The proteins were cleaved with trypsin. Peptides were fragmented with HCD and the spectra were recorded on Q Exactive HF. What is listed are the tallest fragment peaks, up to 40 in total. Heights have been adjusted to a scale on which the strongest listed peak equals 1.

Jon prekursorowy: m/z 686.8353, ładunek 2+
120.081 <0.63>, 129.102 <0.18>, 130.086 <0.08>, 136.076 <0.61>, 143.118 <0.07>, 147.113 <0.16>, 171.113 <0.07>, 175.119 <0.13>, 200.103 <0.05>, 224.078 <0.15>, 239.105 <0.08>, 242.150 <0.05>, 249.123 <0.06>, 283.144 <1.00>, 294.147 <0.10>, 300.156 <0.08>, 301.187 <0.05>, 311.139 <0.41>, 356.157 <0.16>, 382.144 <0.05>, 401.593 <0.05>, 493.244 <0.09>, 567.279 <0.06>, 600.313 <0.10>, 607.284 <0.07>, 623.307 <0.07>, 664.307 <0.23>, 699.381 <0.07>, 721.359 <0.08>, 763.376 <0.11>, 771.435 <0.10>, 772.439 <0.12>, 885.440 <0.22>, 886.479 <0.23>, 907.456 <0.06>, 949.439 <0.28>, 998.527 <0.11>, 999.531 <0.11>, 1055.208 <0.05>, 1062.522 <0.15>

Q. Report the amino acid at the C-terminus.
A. K, that is, lysine.

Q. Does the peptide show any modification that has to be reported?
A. The answer is yes: oxidation on M12.

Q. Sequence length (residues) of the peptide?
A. 13 residues in total.

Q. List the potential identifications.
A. {"FYLGEVGNGAAM[+15.9949]K": 0.99}

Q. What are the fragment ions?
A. 283.14 is a2 | 120.08 is imm. F | 136.08 is imm. Y | 311.14 is b2 | 949.44 is y10 | 664.31 is y7 | 885.44 is y10-CH4SO | 129.10 is y1-H2O | 147.11 is y1 | 1062.52 is y11 | 999.53 is y11-CH4SO isotope | 763.38 is y8 | 998.53 is y11-CH4SO | 600.31 is y7-CH4SO | 294.15 is y2 | 493.24 is y5 | 130.09 is y1-NH3 | 300.16 is internal LGE | 607.28 is y6 | 171.11 is internal LG | 699.38 is y8-CH4SO | 143.12 is internal LG-CO | 200.10 is internal GAA | 301.19 is y3-CH4SO

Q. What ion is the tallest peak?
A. Peak m/z 283.144 -> a2: the first 2 residues (FY), charge 1+, minus CO.